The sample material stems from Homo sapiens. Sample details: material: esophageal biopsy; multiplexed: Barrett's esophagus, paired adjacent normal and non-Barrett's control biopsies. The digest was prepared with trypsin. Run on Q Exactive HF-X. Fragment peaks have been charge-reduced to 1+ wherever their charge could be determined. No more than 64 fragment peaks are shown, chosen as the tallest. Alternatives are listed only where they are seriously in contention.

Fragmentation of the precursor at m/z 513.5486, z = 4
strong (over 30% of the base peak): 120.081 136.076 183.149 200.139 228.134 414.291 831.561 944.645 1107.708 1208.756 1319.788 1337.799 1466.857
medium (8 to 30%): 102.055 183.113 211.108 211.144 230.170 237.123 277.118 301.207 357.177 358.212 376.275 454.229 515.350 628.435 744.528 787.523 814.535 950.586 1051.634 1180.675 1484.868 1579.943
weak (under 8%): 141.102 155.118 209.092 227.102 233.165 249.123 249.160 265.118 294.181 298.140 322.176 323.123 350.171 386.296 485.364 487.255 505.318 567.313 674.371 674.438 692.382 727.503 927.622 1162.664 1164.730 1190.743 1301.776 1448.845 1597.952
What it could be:
1. NLEPLFETYLSVLRK(+229.16) (0.99)
Formula: C93[13C]4H156N21[15N]O26; Monoisotopic mass: 2050.1666 Da; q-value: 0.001; Protein: Keratin, type II cytoskeletal 4 (KRT4, P19013); Residues: 183-197; Order taken from the database: N1-L2, V12-R14
Peaks accounted for: 102.055 immonium E; 120.081 immonium F; 136.076 immonium Y; 183.149 internal PL-CO; 200.139 a2; 209.092 internal EP-H2O; 211.108 b2-NH3; 211.144 internal PL; 227.102 internal EP; 228.134 b2; 230.170 whole tag; 237.123 internal TY-CO; 249.123 internal FE-CO; 265.118 internal TY; 277.118 internal FE; 357.177 b3; 358.212 internal PLF; 376.275 y1; 454.229 b4; 487.255 internal EPLF; 515.350 y2-NH3; 567.313 b5; 628.435 y3-NH3; 727.503 y4-NH3; 744.528 y4; 814.535 y5-NH3; 831.561 y5; 927.622 y6-NH3; 944.645 y6; 1107.708 y7; 1190.743 y8-H2O; 1208.756 y8; 1319.788 y9-H2O; 1337.799 y9; 1466.857 y10-H2O; 1484.868 y10; 1579.943 y11-H2O; 1597.952 y11